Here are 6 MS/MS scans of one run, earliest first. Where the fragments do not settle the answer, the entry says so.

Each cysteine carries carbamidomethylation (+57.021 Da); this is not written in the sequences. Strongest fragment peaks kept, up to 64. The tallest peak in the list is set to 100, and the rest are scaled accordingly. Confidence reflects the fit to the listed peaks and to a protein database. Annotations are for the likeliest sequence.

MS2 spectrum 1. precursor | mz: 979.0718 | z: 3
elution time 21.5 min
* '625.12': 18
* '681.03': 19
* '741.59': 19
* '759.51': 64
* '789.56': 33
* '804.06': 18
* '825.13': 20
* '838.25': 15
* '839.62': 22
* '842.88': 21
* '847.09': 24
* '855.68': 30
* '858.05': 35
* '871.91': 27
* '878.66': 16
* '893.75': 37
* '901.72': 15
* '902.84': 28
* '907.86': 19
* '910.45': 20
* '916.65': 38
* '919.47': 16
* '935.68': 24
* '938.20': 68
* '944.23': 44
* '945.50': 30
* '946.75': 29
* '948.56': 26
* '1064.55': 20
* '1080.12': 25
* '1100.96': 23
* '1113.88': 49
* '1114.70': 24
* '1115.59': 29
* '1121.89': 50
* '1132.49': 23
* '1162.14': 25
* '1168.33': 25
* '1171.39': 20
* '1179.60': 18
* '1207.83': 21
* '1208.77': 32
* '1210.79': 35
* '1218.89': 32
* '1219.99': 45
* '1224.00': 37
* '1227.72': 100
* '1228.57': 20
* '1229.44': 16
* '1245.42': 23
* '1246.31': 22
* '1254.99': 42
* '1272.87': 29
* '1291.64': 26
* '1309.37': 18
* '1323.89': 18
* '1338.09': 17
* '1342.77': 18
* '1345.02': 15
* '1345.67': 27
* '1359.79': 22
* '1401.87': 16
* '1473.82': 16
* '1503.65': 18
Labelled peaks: 759.51 = y7 | 901.72 = y9 | 1132.49 = y12 | 1064.55 = y22²⁺ | 1121.89 = y23²⁺ | 1227.72 = y25²⁺ | 945.50 = b8 | 1115.59 = b10 | 1359.79 = b12 | 1503.65 = b14 | 1168.33 = b24²⁺ | 1345.02 = b27²⁺ | 1080.12 = b22-H2O²⁺
Top candidate: YSCAPDNHGLEDGSGQDSGSAAGTSHETK 90%

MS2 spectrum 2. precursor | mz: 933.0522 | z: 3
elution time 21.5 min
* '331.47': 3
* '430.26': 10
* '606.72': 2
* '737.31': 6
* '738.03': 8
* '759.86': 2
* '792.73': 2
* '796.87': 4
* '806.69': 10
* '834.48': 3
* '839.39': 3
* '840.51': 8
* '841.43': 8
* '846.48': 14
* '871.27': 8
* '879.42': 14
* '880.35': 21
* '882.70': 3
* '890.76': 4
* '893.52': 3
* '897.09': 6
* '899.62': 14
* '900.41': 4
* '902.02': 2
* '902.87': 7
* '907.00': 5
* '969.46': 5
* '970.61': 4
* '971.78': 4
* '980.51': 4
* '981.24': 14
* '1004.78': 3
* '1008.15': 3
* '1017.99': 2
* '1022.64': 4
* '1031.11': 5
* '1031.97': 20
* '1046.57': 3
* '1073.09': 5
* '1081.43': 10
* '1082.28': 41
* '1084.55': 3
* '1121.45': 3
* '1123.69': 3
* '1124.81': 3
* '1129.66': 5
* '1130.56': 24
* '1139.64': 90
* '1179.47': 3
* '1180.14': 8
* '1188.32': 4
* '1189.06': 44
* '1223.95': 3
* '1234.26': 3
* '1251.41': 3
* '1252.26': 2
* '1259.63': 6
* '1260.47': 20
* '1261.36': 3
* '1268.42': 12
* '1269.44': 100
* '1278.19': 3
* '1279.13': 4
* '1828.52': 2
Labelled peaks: 430.26 = y4 | 969.46 = y9 | 1084.55 = y10 | 879.42 = y15²⁺ | 980.51 = y17²⁺ | 1031.11 = y18²⁺ | 1081.43 = y19²⁺ | 759.86 = y20³⁺ | 899.62 = y23³⁺ | 1828.52 = b15 | 1234.26 = b21²⁺ | 1259.63 = y22-H2O²⁺ | 840.51 = y22-NH3³⁺ or y22-H2O³⁺ | 1268.42 = y22²⁺ or b22-H2O²⁺
Top candidate: TCCVDTTSDFHTCQDKGGHCVSPK 99%

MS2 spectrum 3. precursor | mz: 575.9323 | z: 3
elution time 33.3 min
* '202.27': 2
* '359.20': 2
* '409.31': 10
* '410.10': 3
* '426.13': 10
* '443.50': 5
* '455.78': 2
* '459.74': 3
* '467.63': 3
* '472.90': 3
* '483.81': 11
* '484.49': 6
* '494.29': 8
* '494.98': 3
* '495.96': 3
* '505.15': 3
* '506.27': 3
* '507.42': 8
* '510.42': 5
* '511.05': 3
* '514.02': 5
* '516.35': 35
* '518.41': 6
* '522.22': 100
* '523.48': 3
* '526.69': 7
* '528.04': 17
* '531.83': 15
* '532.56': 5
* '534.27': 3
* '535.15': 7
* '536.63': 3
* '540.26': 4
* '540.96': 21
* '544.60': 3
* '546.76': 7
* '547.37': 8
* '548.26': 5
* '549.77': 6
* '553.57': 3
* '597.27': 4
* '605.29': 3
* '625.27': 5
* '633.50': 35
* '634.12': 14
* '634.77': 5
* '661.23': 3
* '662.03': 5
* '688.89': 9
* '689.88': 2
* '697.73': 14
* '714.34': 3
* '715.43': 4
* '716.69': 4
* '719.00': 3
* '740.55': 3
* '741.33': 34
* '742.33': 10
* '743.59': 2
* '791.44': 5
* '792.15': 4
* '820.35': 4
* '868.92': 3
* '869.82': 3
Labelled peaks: none made
Top candidate: unidentified

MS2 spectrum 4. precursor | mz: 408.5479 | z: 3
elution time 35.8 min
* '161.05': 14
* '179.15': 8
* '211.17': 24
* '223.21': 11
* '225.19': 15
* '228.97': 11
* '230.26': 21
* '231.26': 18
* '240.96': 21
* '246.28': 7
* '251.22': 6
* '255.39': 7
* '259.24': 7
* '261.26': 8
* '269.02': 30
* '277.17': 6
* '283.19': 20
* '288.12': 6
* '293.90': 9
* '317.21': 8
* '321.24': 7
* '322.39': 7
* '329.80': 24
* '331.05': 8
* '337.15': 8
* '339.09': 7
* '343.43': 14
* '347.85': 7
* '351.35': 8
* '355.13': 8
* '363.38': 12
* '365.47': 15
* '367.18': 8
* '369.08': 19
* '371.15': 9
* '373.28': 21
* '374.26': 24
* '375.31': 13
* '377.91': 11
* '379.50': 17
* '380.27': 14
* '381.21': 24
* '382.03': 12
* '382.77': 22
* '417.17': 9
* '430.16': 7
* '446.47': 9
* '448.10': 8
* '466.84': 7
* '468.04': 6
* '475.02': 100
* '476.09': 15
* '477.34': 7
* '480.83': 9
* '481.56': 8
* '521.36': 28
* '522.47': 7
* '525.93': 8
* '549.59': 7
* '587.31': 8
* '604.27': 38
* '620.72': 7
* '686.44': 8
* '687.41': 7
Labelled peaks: none made
Top candidate: unknown

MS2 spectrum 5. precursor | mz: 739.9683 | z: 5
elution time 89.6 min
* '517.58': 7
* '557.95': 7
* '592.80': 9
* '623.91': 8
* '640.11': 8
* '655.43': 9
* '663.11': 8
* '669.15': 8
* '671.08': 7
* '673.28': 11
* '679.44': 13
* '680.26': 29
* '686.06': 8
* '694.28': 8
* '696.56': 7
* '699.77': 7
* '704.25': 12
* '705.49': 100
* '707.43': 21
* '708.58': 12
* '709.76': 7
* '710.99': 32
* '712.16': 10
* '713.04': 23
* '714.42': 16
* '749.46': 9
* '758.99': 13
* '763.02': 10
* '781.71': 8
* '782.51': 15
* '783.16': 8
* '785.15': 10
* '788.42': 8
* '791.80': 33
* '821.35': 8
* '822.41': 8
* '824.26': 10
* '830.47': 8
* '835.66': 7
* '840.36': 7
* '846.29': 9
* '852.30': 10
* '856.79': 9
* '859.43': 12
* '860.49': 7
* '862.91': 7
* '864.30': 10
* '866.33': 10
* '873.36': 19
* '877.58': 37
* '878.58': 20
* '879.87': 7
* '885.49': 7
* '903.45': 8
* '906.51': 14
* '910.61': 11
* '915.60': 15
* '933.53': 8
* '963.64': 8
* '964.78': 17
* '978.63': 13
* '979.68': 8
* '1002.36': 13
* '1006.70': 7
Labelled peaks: none made
Top candidate: no reliable match

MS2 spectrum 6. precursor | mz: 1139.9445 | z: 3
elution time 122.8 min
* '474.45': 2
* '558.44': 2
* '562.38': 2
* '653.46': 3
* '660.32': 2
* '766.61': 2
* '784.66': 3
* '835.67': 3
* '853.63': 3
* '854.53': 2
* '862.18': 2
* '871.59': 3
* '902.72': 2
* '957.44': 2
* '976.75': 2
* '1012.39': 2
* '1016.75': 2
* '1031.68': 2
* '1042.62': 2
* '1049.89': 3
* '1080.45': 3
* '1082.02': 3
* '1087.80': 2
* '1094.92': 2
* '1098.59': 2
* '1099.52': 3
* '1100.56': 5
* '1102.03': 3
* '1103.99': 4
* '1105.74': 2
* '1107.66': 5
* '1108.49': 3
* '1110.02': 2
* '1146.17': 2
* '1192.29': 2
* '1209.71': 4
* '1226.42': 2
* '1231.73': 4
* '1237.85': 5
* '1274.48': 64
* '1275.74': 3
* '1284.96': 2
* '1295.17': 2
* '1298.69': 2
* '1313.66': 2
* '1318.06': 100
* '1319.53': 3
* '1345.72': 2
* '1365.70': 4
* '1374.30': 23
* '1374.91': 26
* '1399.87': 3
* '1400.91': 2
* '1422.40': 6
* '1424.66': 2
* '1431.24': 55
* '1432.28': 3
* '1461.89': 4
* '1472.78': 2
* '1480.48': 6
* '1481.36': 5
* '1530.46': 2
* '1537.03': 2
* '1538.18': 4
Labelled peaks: 474.45 = y4 | 1016.75 = y20²⁺ | 1274.48 = y25²⁺ | 1318.06 = y26²⁺ | 1374.30 = y27²⁺ | 1431.24 = y28²⁺ | 1480.48 = y29²⁺ | 653.46 = b7-H2O | 1098.59 = b11-NH3
Top candidate: TATANVLLSPFSLATALSGLSLGAGERTEDVISR 90%

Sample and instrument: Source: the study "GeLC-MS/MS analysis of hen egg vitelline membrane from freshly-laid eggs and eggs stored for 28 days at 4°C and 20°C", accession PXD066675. The sample material stems from Gallus gallus. Conditions of this sample: strain: Lohmann Tradition laying hens; material: egg vitelline membrane; time: 0 days (freshly laid); treatment: none (freshly laid). The digestion used trypsin. Which instrument? LTQ Orbitrap Velos. The fragment scans are low resolution (about ±0.5 m/z).